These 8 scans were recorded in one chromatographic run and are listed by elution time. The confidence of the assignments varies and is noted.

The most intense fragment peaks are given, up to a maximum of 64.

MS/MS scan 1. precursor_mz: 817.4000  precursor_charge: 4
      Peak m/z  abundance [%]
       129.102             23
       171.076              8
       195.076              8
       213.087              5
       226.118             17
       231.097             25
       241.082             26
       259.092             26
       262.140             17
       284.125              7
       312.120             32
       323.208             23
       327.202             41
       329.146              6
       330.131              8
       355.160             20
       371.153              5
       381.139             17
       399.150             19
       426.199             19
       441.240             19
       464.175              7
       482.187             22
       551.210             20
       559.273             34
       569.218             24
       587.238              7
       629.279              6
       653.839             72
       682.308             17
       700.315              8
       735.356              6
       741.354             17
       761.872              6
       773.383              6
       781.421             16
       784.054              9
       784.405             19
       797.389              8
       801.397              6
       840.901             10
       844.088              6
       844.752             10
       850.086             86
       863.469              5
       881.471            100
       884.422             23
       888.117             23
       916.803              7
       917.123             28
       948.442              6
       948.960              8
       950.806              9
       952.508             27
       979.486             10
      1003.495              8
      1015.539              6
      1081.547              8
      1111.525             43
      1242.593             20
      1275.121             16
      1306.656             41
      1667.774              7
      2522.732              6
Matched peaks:
| m/z | ion |
|---|---|
| 881.471 | y8 |
| 850.086 | y25 3+ |
| 653.839 | y12 2+ |
| 1111.525 | y22 2+ |
| 327.202 | internal PTK |
| 1306.656 | y12 |
| 559.273 | y5 |
| 312.120 | b3-H2O |
| 952.508 | y9 |
| 259.092 | b2 |
| 241.082 | b2-H2O |
| 231.097 | a2 |
| 323.208 | internal PPK |
| 884.422 | y17 2+ |
| 129.102 | y1-H2O |
| 355.160 | internal EPQ |
| 441.240 | y8 2+ |
| 426.199 | internal PQEA |
| 399.150 | b4-H2O |
| 226.118 | internal PQ |
| 262.140 | y2 |
| 741.354 | y22 3+ |
| 979.486 | y29 3+ |
| 840.901 | y16 2+ |
| 784.054 | y23 3+ |
| 700.315 | b7-H2O |
| 1081.547 | y10 |
| 330.131 | b3 |
| 797.389 | y15 2+ |
| 916.803 | y27 3+ |
| 329.146 | internal QEA |
| 761.872 | y14 2+ |
| 948.442 | y19 2+ |
| 863.469 | y8-H2O |
Ranking: {"EEASTSLPTKPTQGASSASEPQEAPPKPAEDK as its M+1 isotope": "90%"}
Modifications: none | Protein match: Putative lipid scramblase CLPTM1 (CLPTM1, O96005) | Position in protein: 635-666 | Order not fixed by the main ion series: S4-T5, S6-L7, P8-T9, P11-Q13, G14-A15, S19-E20, P21-Q22, P25-K27, P28-E30, D31-K32

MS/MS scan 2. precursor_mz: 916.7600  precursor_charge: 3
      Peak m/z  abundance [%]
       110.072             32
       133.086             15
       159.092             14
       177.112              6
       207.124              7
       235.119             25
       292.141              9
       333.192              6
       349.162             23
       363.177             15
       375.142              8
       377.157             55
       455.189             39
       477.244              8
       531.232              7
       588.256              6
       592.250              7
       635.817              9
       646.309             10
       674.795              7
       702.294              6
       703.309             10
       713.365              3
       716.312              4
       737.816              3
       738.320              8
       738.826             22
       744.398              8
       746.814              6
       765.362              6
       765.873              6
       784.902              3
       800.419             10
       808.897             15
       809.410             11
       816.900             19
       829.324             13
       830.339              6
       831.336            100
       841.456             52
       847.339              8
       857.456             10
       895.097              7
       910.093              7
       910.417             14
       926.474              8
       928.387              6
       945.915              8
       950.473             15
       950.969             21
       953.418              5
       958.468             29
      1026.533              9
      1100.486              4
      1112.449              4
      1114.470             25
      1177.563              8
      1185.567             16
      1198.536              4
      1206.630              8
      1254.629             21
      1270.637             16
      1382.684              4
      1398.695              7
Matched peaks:
| m/z | ion |
|---|---|
| 831.336 | b9-NH3 |
| 377.157 | b3-NH3 |
| 841.456 | y8 |
| 455.189 | internal PGGGAD |
| 110.072 | H immonium |
| 235.119 | internal HP |
| 1114.470 | b11-NH3 |
| 349.162 | internal HPGG |
| 738.826 | b15-NH3 2+ |
| 1254.629 | y13 |
| 950.969 | y19 2+ M+1 |
| 363.177 | internal QHP |
| 950.473 | y19 2+ |
| 808.897 | y17 2+ |
| 159.092 | W immonium |
| 910.417 | prec-H2O 3+ |
| 703.309 | b14-NH3 2+ |
| 646.309 | internal PWPHGA |
| 1026.533 | y11 |
| 292.141 | internal HPG |
| 477.244 | y4 |
| 1177.563 | y25 2+ |
| 738.320 | b15-H2O 2+ |
| 744.398 | y7 |
| 531.232 | b5-NH3 |
| 207.124 | internal HP-CO |
| 674.795 | b13-NH3 2+ |
| 333.192 | y2 |
| 928.387 | b10-NH3 |
| 588.256 | b6-NH3 |
| 1382.684 | y15 |
| 716.312 | b8-NH3 |
Ranking: {"QQHPGGGADPWPHGAPMGGAPPGLGSWK as its M+1 isotope": "35%", "Q[Deamidated]QHPGGGADPWPHGAPMGGAPPGLGSWK": "30%", "QQ[Deamidated]HPGGGADPWPHGAPMGGAPPGLGSWK": "25%"}
Protein match: Uronyl 2-sulfotransferase (UST, Q9Y2C2) | Position in protein: 5-32

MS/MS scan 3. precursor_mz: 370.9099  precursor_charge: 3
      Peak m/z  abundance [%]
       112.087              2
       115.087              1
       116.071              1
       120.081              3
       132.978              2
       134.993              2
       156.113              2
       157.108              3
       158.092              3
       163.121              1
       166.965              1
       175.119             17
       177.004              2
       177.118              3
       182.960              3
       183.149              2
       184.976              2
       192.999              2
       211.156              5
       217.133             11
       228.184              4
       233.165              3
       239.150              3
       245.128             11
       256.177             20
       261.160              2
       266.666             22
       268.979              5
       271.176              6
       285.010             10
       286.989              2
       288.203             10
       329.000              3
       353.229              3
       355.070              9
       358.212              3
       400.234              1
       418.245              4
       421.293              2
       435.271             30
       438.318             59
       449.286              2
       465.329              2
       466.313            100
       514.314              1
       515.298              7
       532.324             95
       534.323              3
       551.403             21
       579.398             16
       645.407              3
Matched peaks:
| m/z | ion |
|---|---|
| 466.313 | b4 |
| 532.324 | y4 |
| 438.318 | a4 |
| 435.271 | y3 |
| 266.666 | y4 2+ |
| 551.403 | a5 |
| 256.177 | b2 |
| 175.119 | y1 |
| 579.398 | b5 |
| 217.133 | internal PF-CO |
| 245.128 | internal PF |
| 288.203 | y2 |
| 515.298 | y4-NH3 |
| 271.176 | y2-NH3 |
| 228.184 | a2 |
| 418.245 | y3-NH3 |
| 157.108 | y1-H2O |
| 233.165 | internal FL-CO |
| 239.150 | b2-NH3 |
| 358.212 | internal LPF |
| 645.407 | y5 |
| 177.118 | b3 2+ |
| 353.229 | b3 |
| 120.081 | b2-NH3 2+ |
| 158.092 | y1-NH3 |
| 112.087 | R-NH3 immonium |
| 261.160 | internal FL |
| 449.286 | b4-NH3 |
| 514.314 | y4-H2O |
Ranking: {"RVPLLPFLR": "99%"}
Modifications: none | Protein match: Uronyl 2-sulfotransferase (UST, Q9Y2C2) | Position in protein: 34-42 | Order not fixed by the main ion series: R1-V2

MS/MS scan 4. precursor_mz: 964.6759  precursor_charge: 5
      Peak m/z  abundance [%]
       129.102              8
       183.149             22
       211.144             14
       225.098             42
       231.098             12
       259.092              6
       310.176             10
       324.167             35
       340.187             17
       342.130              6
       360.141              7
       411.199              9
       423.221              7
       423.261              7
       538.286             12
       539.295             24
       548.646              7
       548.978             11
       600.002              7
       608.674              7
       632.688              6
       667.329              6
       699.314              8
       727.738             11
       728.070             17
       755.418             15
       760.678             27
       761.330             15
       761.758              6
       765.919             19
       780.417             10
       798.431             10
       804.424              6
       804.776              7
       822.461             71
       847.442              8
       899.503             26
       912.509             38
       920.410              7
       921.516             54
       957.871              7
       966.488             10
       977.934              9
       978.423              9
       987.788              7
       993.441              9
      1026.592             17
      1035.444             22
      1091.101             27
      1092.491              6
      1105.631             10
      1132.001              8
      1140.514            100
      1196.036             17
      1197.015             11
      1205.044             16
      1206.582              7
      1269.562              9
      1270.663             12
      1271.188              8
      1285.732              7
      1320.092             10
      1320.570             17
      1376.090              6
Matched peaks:
| m/z | ion |
|---|---|
| 1140.514 | y18 2+ |
| 822.461 | b14 2+ |
| 921.516 | b16 2+ |
| 225.098 | b2 |
| 912.509 | b16-H2O 2+ |
| 324.167 | b3 |
| 1091.101 | b19 2+ |
| 760.678 | y18 3+ |
| 539.295 | b5 |
| 183.149 | internal PL-CO |
| 1035.444 | y16 2+ |
| 765.919 | b13 2+ |
| 340.187 | internal PLE |
| 1026.592 | b18 2+ |
| 1196.036 | y19-H2O 2+ |
| 728.070 | b19 3+ M+1 |
| 1205.044 | y19 2+ |
| 211.144 | internal PL |
| 1270.663 | b22 2+ |
| 231.098 | internal ET |
| 538.286 | y4 |
| 727.738 | b19 3+ |
| 548.978 | b14 3+ M+1 |
| 1320.092 | y21 2+ |
| 780.417 | y6 |
| 310.176 | y2 |
| 966.488 | y7 |
| 411.199 | b4 |
| 977.934 | y15 2+ |
| 993.441 | y24 3+ |
| 1269.562 | y20 2+ |
| 129.102 | y1-H2O |
| 1132.001 | y18-NH3 2+ |
| 847.442 | b22 3+ |
| 423.261 | y3 |
| 360.141 | internal ETE |
| 548.646 | b14 3+ |
| 920.410 | y14 2+ |
| 259.092 | internal EE |
| 667.329 | y5 |
| 342.130 | internal ETE-H2O |
| 804.424 | b21 3+ |
| 1376.090 | y22-NH3 2+ |
Ranking: {"SHVSKPPLRPHFFIPTPLETEEPIDDEEQDDEKWLEDIYK": "99%"}
Modifications: none | Protein match: Uronyl 2-sulfotransferase (UST, Q9Y2C2) | Position in protein: 366-405 | Order not fixed by the main ion series: S1-H2, P6-F13, P15-T16, P17-L18, P23-I24, E27-K33, Y39-K40

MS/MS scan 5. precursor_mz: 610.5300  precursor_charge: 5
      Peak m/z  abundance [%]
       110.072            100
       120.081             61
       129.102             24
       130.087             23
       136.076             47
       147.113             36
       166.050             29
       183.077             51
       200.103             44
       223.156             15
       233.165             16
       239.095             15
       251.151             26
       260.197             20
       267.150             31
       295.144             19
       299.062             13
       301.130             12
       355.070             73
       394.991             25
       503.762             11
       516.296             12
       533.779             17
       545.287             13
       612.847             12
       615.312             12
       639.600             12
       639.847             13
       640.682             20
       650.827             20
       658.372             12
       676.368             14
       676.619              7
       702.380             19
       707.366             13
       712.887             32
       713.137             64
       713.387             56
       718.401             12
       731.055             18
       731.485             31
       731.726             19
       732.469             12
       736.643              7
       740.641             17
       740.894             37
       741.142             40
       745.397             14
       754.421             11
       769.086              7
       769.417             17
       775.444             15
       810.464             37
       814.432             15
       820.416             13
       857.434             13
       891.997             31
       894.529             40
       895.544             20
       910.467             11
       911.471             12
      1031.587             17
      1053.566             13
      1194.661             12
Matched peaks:
| m/z | ion |
|---|---|
| 110.072 | H immonium |
| 120.081 | F immonium |
| 183.077 | b2-NH3 |
| 136.076 | Y immonium |
| 200.103 | b2 |
| 894.529 | y8 |
| 810.464 | y14 2+ |
| 147.113 | y1 |
| 891.997 | y15 2+ |
| 129.102 | y1-H2O |
| 130.087 | y1-NH3 |
| 260.197 | y2 |
| 640.682 | y16 3+ |
| 731.055 | y19 3+ |
| 1031.587 | y9 |
| 814.432 | y21 3+ |
| 545.287 | internal FFLH |
| 516.296 | y9 2+ |
| 718.401 | y12 2+ |
| 1194.661 | y10 |
Ranking: {"AQFFLHLSPSHYALLQYHYGTLSLLK as its M+1 isotope": "90%"}
Modifications: none | Protein match: ER membrane protein complex subunit 1 (EMC1, Q8N766) | Position in protein: 289-314 | Order not fixed by the main ion series: A1-Q2, F3-L5, H6-L7, S8-S10, A13-L14, L15-Q16, Y19-L24

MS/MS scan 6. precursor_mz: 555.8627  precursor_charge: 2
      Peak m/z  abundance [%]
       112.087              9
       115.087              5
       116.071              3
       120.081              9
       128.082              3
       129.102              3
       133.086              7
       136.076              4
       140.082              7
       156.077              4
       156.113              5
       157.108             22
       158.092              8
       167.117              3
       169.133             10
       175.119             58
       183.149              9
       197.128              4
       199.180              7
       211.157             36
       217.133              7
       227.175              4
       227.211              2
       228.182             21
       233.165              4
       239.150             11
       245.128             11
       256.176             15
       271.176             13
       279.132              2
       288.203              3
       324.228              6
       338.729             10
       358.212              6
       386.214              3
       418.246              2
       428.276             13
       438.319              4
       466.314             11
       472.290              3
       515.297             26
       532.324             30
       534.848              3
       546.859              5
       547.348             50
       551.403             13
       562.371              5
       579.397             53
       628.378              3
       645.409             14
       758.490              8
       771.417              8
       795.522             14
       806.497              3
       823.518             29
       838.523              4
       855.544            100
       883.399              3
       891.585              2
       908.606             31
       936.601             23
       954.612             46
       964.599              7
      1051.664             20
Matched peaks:
| m/z | ion |
|---|---|
| 855.544 | y7 |
| 175.119 | y1 |
| 579.397 | b5 |
| 547.348 | prec-NH3 2+ |
| 954.612 | y8 |
| 908.606 | a8 |
| 532.324 | y4 |
| 823.518 | b7 |
| 515.297 | y4-NH3 |
| 936.601 | b8 |
| 157.108 | y1-H2O |
| 228.182 | a2 |
| 256.176 | b2 |
| 645.409 | y5 |
| 795.522 | a7 |
| 551.403 | a5 |
| 428.276 | y7 2+ |
| 271.176 | y2-NH3 |
| 239.150 | b2-NH3 |
| 466.314 | b4 |
| 245.128 | internal PF |
| 338.729 | b6 2+ |
| 169.133 | internal VP-CO |
| 120.081 | F immonium |
| 112.087 | R-NH3 immonium |
| 758.490 | y6 |
| 158.092 | y1-NH3 |
| 217.133 | internal PF-CO |
| 199.180 | internal LL-CO |
| 324.228 | internal PLL |
| 358.212 | internal LPF |
| 546.859 | prec-H2O 2+ |
| 562.371 | b5-NH3 |
| 197.128 | internal VP |
| 227.175 | internal LL |
| 438.319 | a4 |
| 838.523 | y7-NH3 |
| 288.203 | y2 |
| 806.497 | b7-NH3 |
| 628.378 | y5-NH3 |
| 418.246 | y3-NH3 |
Ranking: {"RVPLLPFLR": "99%"}
Modifications: none | Protein match: Uronyl 2-sulfotransferase (UST, Q9Y2C2) | Position in protein: 34-42 | Order not fixed by the main ion series: none

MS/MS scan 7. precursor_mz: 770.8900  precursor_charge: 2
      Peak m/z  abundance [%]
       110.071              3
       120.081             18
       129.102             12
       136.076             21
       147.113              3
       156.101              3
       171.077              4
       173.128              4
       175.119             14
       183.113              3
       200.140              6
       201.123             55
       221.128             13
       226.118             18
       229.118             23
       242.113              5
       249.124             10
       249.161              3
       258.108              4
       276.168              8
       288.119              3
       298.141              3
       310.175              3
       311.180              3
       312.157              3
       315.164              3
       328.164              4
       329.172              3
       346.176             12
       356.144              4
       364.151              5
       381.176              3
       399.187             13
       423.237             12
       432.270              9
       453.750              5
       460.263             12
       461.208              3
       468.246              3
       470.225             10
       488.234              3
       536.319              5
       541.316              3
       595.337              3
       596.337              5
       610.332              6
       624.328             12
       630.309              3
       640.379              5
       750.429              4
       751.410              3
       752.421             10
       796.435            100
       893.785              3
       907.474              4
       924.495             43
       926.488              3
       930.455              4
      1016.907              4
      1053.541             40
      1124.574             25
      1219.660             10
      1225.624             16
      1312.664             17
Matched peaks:
| m/z | ion |
|---|---|
| 796.435 | y6 |
| 201.123 | a2 |
| 924.495 | y7 |
| 1053.541 | y8 |
| 1124.574 | y9 |
| 229.118 | b2 |
| 136.076 | Y immonium |
| 226.118 | internal QP |
| 120.081 | F immonium |
| 1312.664 | y11 |
| 1225.624 | y10 |
| 175.119 | y1 |
| 399.187 | b4-H2O |
| 221.128 | internal FT-CO |
| 423.237 | y3 |
| 470.225 | b5-H2O |
| 249.124 | internal FT |
| 276.168 | y2 |
| 453.750 | y7-H2O 2+ |
| 536.319 | y4 |
| 907.474 | y7-NH3 |
| 258.108 | internal EQ |
| 298.141 | b3-H2O |
| 488.234 | b5 |
Ranking: {"N[Deamidated]ISTAEQPYLFTR": "99%"}
Modifications: deamidation on N1 | Protein match: Uronyl 2-sulfotransferase (UST, Q9Y2C2) | Position in protein: 155-167 | Order not fixed by the main ion series: N1-I2, P8-Y9

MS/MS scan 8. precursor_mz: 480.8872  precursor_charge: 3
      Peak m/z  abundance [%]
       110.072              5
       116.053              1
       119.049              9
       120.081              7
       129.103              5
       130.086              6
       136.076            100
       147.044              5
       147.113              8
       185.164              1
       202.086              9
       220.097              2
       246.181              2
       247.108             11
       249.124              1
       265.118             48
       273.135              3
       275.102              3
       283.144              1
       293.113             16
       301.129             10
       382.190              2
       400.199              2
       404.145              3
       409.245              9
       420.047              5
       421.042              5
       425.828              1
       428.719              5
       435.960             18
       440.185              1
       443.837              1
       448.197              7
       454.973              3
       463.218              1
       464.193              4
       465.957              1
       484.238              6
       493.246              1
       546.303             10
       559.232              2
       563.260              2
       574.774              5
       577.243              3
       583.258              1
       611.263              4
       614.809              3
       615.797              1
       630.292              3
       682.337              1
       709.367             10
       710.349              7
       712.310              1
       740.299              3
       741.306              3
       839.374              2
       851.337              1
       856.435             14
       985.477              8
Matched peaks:
| m/z | ion |
|---|---|
| 136.076 | Y immonium |
| 265.118 | a2 |
| 293.113 | b2 |
| 856.435 | y6 |
| 546.303 | y4 |
| 709.367 | y5 |
| 301.129 | internal YH |
| 409.245 | y3 |
| 985.477 | y7 |
| 147.113 | y1 |
| 448.197 | internal FYH |
| 120.081 | F immonium |
| 484.238 | y7-H2O 2+ |
| 130.086 | y1-NH3 |
| 110.072 | H immonium |
| 129.103 | y1-H2O |
| 574.774 | y8 2+ |
| 428.719 | y6 2+ |
| 464.193 | internal YHY |
| 611.263 | internal FYHY |
| 275.102 | b2-H2O |
| 273.135 | internal YH-CO |
| 630.292 | y9-H2O 2+ |
| 577.243 | internal EFYH |
| 246.181 | y2 |
| 563.260 | internal YHYV |
| 400.199 | internal HYV |
| 440.185 | internal YEF |
| 493.246 | y7 2+ |
Ranking: {"YEYEFYHYVK": "99%"}
Modifications: none | Protein match: Uronyl 2-sulfotransferase (UST, Q9Y2C2) | Position in protein: 343-352 | Order not fixed by the main ion series: Y1-E2

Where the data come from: Sample species: Homo sapiens. Proteolysis was carried out with trypsin. Peptides were fragmented with HCD.